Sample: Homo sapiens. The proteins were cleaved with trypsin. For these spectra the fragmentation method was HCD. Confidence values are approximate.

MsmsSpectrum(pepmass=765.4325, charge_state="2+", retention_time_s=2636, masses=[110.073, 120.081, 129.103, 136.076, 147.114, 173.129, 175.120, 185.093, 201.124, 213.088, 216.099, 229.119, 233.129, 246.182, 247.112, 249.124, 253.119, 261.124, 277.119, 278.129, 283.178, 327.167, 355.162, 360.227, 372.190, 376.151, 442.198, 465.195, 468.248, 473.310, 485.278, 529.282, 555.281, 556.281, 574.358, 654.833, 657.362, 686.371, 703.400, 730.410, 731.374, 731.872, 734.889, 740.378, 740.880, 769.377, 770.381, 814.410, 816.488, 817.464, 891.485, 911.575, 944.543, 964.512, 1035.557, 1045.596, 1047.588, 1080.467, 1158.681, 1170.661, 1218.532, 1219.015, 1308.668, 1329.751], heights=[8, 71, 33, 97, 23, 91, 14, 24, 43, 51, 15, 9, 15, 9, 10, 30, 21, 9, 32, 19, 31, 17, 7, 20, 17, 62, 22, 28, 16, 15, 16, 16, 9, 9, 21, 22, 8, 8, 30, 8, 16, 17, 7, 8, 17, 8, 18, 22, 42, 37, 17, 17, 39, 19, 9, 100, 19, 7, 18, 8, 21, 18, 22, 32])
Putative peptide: SIGNLTQLQ[Deamidated]TLNVK
Probability correct: 99%
Modifications: deamidation on Q9; Molecular formula: C66H116N18O23; Precursor error: +2.9 ppm; Matched intensity: 38%; From protein: E3 ubiquitin-protein ligase LRSAM1 (LRSAM1, Q6UWE0); Protein positions: 122-135; Species: Homo sapiens
Fragment ions: 147.114 is y1 | 246.182 is y2 | 360.227 is y3 | 473.310 is y4 | 574.358 is y5 | 703.400 is y6 | 816.488 is y7 | 944.543 is y8 | 1045.596 is y9 | 1158.681 is y10 | 1329.751 is y12 | 201.124 is b2 | 372.190 is b4 | 485.278 is b5 | 129.103 is y1-H2O | 686.371 is y6-NH3 | 355.162 is b4-NH3 | 468.248 is b5-NH3 | 173.129 is a2